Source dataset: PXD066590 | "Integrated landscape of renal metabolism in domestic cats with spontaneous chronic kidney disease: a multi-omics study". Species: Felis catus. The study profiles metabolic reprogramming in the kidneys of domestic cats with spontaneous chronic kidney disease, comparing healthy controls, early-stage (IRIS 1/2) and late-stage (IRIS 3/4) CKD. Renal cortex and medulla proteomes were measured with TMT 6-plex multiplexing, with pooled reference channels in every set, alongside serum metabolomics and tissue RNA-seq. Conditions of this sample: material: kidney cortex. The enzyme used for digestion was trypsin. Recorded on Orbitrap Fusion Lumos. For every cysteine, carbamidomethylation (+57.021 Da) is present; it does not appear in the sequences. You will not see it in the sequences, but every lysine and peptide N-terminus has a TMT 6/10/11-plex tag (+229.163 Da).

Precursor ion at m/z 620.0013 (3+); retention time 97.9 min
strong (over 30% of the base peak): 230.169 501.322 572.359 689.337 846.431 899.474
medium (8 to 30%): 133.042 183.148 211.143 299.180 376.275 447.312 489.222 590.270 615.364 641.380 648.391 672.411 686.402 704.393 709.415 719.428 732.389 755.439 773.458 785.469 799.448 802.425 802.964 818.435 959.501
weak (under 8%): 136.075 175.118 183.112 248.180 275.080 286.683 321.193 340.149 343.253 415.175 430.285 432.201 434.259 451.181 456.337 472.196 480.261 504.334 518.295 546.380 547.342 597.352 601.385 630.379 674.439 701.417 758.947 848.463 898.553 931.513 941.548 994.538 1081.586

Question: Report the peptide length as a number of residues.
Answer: Residue count: 15.

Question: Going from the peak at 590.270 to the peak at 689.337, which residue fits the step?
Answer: It works out to 99.067, which fits valine (V) (residue mass 99.068).

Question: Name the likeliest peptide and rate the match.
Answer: TVAACNLPIVTGPCR - very strong, 99%

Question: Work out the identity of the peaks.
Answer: 133.042 = C(cam) immonium, 175.118 = y1, 183.148 = internal-LP-CO, 211.143 = internal-LP, 230.169 = whole tag, 275.080 = internal-CN, 415.175 = y3-NH3, 430.285 = b2, 432.201 = y3, 472.196 = y4-NH3, 489.222 = y4, 501.322 = b3, 572.359 = b4, 590.270 = y5, 689.337 = y6, 704.393 = a5, 732.389 = b5, 802.425 = y7, 818.435 = a6, 846.431 = b6, 899.474 = y8

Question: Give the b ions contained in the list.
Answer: b2, b3, b4, b5 and b6.